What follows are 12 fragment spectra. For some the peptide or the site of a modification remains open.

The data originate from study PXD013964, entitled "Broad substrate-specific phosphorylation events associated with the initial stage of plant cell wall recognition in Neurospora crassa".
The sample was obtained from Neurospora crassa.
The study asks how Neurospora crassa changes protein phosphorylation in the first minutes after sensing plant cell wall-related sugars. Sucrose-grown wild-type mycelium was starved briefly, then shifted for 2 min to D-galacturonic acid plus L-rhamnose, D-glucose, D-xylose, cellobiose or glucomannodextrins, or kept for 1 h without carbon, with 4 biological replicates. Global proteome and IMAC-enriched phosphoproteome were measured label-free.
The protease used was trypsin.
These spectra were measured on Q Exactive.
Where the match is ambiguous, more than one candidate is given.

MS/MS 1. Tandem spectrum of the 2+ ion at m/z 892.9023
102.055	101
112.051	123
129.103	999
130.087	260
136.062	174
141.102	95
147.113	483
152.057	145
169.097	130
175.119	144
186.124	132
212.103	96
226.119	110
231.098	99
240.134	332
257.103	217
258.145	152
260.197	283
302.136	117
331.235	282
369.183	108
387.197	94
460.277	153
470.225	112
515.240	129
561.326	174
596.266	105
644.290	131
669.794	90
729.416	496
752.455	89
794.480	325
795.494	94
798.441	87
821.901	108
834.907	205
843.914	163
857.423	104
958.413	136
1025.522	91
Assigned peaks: 147.113 -> y1, 260.197 -> y2, 331.235 -> y3, 460.277 -> y4, 561.326 -> y5, 729.416 -> y7, 258.145 -> b2, 644.290 -> b6, 129.103 -> y1-H2O, 130.087 -> y1-NH3, 798.441 -> y8-H3PO4, 240.134 -> b2-H2O, 958.413 -> b10-H3PO4, 843.914 -> parent-H3PO4²⁺, 141.102 -> PA-CO internal, 169.097 -> PA internal, 231.098 -> TE internal, 302.136 -> ATE internal, 470.225 -> PATEA internal, 102.055 -> E immonium
Candidate: KEEGAEGSTS(ph)PATEALK
Probability correct: 90%
Runners-up: KEEGAEGS(ph)TSPATEALK, 5%
Too few site-determining ions to place the modification firmly.

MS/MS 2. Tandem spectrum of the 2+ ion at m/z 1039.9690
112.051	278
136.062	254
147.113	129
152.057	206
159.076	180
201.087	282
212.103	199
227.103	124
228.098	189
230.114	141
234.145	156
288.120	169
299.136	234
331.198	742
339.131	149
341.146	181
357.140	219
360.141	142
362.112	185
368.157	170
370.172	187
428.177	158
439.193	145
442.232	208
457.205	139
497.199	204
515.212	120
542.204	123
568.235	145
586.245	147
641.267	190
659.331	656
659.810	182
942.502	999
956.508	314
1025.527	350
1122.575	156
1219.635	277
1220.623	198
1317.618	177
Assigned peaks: 147.113 -> y1, 234.145 -> y2, 331.198 -> y3, 659.331 -> y6, 956.508 -> y9, 1317.618 -> y12, 201.087 -> b2, 288.120 -> b3, 442.232 -> y4-H2O, 1025.527 -> y10-H3PO4, 1122.575 -> y11-H3PO4, 1219.635 -> y12-H3PO4, 357.140 -> b4-H2O, 428.177 -> b5-H2O, 515.212 -> b6-H2O, 586.245 -> b7-H2O, 159.076 -> SA internal, 212.103 -> ASA-H2O internal, 227.103 -> EP internal, 230.114 -> ASA internal, 362.112 -> PPS(ph) internal
Candidate: AESSASAASPPS(ph)PTVAQEPSK
Probability correct: 98%

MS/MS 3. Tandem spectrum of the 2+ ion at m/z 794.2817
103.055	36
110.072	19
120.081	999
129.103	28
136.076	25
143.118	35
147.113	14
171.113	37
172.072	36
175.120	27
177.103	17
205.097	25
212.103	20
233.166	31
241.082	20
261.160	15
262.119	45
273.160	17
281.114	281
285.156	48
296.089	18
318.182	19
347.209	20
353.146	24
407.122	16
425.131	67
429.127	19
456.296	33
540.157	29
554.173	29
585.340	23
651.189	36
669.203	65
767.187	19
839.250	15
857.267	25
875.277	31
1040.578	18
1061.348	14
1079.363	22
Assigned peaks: no ion series assigned
Candidate: unknown

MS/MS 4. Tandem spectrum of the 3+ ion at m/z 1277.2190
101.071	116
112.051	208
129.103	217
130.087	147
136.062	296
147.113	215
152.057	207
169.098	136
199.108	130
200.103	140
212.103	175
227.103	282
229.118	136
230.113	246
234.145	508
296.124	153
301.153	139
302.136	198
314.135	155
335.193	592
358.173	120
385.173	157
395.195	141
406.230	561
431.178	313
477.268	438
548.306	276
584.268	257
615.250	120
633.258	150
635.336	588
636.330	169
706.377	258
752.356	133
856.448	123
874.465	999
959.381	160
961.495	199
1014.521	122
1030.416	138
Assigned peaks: no ion series assigned
Candidate: no peptide assigned

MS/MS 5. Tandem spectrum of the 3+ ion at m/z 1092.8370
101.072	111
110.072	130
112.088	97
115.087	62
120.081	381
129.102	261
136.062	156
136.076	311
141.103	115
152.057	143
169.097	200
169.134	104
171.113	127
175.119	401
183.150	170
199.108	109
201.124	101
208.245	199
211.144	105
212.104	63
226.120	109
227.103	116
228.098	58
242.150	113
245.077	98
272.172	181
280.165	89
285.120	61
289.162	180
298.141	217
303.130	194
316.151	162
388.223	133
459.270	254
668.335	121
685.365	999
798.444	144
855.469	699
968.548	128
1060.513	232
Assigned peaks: no ion series assigned
Candidate: no peptide assigned

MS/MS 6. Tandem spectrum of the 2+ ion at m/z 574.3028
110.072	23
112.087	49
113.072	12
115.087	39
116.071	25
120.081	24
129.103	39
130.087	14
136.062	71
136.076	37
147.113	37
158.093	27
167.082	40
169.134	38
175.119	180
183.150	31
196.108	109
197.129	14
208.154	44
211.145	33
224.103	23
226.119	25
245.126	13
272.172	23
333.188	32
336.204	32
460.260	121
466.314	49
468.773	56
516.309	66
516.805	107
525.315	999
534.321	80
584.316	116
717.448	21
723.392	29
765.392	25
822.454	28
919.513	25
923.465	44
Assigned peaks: 175.119 -> y1, 333.188 -> y3, 211.145 -> b2, 466.314 -> b4, 158.093 -> y1-NH3, 245.126 -> y2-NH3, 584.316 -> y6-H3PO4, 468.773 -> y9-H3PO4²⁺, 717.448 -> b7-H3PO4, 183.150 -> a2, 525.315 -> parent-H3PO4²⁺, 169.134 -> PV-CO internal, 197.129 -> PV internal, 112.087 -> R-NH3 immonium
Candidate: IPVRPAT(ph)ASR
Probability correct: 90%

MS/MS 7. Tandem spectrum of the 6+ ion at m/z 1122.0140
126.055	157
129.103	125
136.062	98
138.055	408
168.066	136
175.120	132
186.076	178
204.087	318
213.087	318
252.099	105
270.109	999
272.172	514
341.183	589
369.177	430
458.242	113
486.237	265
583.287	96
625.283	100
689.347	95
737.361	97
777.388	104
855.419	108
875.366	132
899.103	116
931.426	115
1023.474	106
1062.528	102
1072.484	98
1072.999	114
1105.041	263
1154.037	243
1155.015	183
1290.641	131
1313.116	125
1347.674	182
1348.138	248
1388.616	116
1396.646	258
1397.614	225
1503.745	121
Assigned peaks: no ion series assigned
Candidate: no peptide assigned

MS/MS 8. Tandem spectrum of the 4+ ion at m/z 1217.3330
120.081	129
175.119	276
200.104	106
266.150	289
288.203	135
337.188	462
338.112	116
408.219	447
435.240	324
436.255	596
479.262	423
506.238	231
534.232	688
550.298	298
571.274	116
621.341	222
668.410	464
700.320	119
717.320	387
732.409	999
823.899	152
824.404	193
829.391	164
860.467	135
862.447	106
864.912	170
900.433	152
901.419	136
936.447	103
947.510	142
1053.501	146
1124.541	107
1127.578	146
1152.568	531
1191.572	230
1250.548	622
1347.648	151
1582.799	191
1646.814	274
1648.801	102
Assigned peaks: no ion series assigned
Candidate: unknown

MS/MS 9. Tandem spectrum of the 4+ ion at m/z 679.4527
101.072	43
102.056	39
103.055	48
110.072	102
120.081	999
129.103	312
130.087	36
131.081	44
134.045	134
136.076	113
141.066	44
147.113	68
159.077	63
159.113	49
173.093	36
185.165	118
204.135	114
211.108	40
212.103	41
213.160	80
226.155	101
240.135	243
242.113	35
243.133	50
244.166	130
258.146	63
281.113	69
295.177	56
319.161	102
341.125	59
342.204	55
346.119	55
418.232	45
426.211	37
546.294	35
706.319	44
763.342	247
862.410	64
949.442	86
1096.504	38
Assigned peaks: no ion series assigned
Candidate: unassigned

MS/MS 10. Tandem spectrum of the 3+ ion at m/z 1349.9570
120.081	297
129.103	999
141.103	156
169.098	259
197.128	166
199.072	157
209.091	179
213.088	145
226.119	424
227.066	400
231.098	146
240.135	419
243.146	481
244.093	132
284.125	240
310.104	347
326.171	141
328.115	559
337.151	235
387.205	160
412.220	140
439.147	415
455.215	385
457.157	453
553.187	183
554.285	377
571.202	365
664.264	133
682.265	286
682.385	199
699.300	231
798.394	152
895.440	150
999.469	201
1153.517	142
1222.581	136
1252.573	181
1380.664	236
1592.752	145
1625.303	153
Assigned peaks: no ion series assigned
Candidate: not identified

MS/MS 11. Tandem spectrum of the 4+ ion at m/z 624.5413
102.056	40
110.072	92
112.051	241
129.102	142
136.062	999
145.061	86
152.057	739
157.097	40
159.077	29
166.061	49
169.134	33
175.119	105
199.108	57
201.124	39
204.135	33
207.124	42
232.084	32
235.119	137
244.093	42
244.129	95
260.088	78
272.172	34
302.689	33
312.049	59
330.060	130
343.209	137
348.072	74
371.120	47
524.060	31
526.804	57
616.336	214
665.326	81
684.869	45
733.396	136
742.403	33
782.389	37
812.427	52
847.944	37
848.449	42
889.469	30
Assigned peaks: 175.119 -> y1, 343.209 -> y3, 665.326 -> y12²⁺, 782.389 -> y14²⁺, 145.061 -> b2, 244.129 -> b3, 848.449 -> y8-NH3, 616.336 -> y12-H3PO4²⁺, 684.869 -> y13-H3PO4²⁺, 733.396 -> y14-H3PO4²⁺, 812.427 -> y16-H3PO4²⁺, 847.944 -> y17-H3PO4²⁺, 244.093 -> GDA internal, 260.088 -> SGD internal, 102.056 -> E immonium, 110.072 -> H immonium
Candidate: SGVESGDAAGTPHPVS(ph)THGARTPAR
Probability correct: 45%
Runners-up: SGVESGDAAGTPHPVSTHGART(ph)PAR, 30%; SGVESGDAAGTPHPVST(ph)HGARTPAR, 15%
Too few site-determining ions to place the modification firmly.

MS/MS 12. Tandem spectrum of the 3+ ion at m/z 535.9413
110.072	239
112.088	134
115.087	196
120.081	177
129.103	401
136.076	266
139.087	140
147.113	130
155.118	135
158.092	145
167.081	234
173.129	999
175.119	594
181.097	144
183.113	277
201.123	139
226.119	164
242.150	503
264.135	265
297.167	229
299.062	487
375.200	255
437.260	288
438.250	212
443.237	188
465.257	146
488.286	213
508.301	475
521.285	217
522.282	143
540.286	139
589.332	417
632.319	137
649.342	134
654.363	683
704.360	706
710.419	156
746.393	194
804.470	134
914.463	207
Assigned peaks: 147.113 -> y1, 129.103 -> y1-H2O, 112.088 -> R-NH3 immonium, 120.081 -> F immonium, 136.076 -> Y immonium
Candidate: GPLFGPAYNREQEK
Probability correct: 45%